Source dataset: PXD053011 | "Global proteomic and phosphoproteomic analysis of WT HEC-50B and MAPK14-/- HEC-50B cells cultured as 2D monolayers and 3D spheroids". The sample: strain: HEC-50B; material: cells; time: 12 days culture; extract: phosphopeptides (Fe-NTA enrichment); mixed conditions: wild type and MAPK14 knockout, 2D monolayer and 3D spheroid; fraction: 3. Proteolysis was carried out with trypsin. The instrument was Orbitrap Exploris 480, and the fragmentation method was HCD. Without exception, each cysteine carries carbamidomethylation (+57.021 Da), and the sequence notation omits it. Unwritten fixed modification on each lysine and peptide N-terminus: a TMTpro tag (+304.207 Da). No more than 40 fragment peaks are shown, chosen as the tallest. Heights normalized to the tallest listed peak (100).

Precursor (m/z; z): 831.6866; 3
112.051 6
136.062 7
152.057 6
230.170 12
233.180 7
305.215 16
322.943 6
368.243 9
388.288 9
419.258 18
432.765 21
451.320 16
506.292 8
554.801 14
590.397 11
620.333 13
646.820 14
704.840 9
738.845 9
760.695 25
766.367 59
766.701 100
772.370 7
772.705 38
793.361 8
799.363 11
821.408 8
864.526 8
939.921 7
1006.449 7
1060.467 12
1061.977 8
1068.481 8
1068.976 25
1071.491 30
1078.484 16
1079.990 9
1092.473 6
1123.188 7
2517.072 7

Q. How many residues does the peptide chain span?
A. The peptide has 15 residues.

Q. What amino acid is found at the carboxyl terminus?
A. K, that is, lysine.

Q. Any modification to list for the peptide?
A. Yes. To report: phosphorylation on S6 and phosphorylation on S8.

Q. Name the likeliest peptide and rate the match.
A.
1) NSNSNS(ph)DS(ph)DEDEQRK	high, 90%
2) NSNS(ph)NSDS(ph)DEDEQRK	very low, 10%

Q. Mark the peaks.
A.
305.22  whole tag
368.24  y3²⁺
419.26  b1
432.77  y4²⁺
451.32  y1
506.29  b2
554.80  y6²⁺
590.40  y2-NH3
620.33  b3
646.82  y8-H3PO4²⁺
821.41  b5
864.53  y4

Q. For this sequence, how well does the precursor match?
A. From the calculated m/z, 831.6856, an error of +1.2 ppm follows.

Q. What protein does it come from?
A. RNA polymerase-associated protein CTR9 homolog (CTR9, Q6PD62), residues 1036 to 1050.

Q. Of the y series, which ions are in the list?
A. y1, y3, y4 and y6.